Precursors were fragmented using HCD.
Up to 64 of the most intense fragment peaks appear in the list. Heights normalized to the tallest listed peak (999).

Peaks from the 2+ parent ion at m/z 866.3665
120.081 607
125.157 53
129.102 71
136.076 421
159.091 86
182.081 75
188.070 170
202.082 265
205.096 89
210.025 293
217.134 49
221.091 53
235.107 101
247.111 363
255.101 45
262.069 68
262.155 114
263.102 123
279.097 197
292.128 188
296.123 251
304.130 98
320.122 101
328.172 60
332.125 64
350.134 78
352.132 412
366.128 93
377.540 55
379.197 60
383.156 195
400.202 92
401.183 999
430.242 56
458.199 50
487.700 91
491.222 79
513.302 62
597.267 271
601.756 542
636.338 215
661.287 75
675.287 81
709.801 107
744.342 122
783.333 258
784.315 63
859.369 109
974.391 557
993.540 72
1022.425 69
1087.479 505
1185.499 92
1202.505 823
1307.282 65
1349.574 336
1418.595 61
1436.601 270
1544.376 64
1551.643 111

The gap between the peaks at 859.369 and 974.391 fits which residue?
The difference is 115.022, which corresponds to aspartate (D), residue mass 115.027.

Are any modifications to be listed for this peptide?
Negative.

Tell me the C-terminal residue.
Tyrosine (Y)

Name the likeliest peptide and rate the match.
NGRGPDFDDIDFSNY
Match confidence: 99%

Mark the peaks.
| m/z | ion |
|---|---|
| 120.081 | imm(F) |
| 136.076 | imm(Y) |
| 182.081 | y1 |
| 202.082 | SN internal |
| 235.107 | FS internal |
| 263.102 | DF internal |
| 279.097 | y2-NH3 |
| 296.123 | y2 |
| 328.172 | b3 |
| 332.125 | DFS-H2O internal |
| 350.134 | DFS internal |
| 366.128 | y3-NH3 |
| 383.156 | y3 |
| 487.700 | b9^2+ |
| 597.267 | b6 |
| 601.756 | b11^2+ |
| 675.287 | b12^2+ |
| 709.801 | b13-H2O^2+ |
| 744.342 | b7 |
| 859.369 | b8 |
| 974.391 | b9 |
| 1087.479 | b10 |
| 1202.505 | b11 |
| 1349.574 | b12 |
| 1418.595 | b13-H2O |
| 1436.601 | b13 |

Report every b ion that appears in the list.
b3, b6, b7, b8, b9, b10, b11, b12 and b13.

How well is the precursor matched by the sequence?
Theoretical m/z 866.3659; mass error +0.7 ppm.